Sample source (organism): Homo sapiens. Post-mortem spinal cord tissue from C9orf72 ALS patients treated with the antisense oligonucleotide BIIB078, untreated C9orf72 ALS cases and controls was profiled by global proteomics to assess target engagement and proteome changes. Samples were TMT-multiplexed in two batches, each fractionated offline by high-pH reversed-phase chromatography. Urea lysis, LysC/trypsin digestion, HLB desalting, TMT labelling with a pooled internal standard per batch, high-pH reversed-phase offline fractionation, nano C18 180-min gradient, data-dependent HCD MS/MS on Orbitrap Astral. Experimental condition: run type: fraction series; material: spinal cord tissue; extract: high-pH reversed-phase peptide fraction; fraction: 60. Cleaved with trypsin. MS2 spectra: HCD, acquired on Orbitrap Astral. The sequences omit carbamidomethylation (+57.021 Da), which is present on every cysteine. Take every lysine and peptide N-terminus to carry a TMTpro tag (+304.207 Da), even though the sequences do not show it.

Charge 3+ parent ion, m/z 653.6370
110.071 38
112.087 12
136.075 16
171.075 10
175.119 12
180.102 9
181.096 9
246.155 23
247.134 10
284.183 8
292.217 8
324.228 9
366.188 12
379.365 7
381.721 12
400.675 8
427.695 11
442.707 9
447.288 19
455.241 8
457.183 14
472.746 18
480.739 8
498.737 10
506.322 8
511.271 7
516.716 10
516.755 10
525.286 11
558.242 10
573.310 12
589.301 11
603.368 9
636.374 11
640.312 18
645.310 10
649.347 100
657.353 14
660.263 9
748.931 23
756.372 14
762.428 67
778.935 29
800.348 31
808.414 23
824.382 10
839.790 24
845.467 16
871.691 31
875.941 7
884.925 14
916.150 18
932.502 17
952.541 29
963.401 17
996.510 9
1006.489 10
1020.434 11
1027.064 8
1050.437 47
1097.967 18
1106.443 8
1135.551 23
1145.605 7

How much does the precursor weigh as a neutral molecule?
By the relation M = (m/z − 1.00728) × 3, M is 1957.889 Da.

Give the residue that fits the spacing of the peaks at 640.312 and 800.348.
The difference is 160.036, which corresponds to cysteine (C) with carbamidomethylation, residue mass 160.031.

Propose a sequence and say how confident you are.
AASDLM[Oxidation]SYCEQHAR, confident, 99%

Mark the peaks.
175.119: y1 +R, 246.155: y2 +A, 511.271: y4 +QH, 640.312: y5 +E, 800.348: y6 +C, 400.675: y6++, 963.401: y7 +Y, 1050.437: y8 +S, 447.288: b2 +AA, 649.347: b4 +SD, 762.428: b5 +L, 366.188: y3-NH3, 516.716: y8-H2O++, 845.467: b6-CH4SO, 932.502: b7-CH4SO, 506.322: a3, 110.071: H immonium, 112.087: R-NH3 immonium, 136.075: Y immonium

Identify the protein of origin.
Guanine nucleotide-binding protein G(I)/G(S)/G(O) subunit gamma-7 (GNG7, O60262), residues 31 to 44.